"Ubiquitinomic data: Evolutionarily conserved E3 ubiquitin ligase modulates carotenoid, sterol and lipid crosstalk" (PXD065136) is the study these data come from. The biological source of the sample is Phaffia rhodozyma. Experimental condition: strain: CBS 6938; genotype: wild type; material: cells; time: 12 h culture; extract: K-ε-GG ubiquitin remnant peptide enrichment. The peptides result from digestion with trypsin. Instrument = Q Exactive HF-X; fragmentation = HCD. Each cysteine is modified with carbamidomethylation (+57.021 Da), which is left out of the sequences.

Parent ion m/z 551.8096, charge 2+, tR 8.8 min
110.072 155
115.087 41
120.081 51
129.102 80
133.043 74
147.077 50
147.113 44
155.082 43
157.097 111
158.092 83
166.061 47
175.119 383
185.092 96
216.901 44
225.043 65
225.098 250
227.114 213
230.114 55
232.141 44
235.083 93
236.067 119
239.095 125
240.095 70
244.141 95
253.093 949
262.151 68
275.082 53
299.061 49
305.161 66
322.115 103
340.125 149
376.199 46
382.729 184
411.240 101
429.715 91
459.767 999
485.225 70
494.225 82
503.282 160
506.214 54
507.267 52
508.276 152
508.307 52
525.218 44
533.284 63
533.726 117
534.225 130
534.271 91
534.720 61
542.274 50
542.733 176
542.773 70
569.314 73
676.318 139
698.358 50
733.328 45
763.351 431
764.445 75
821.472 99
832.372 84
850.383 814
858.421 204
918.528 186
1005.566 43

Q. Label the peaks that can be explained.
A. y1 at 175.12, y5 at 764.45, y5^2+ at 382.73, y6 at 821.47, y6^2+ at 411.24, y7 at 918.53, y7^2+ at 459.77, y8 at 1005.57, y8^2+ at 503.28, b2 at 185.09, y1-NH3 at 158.09, a2 at 157.10, imm(H) at 110.07

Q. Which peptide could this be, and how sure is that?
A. PSPGPHK[+114.0429]LR (near certain)

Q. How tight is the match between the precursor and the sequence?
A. The expected m/z is 551.8094, making the error +0.3 ppm.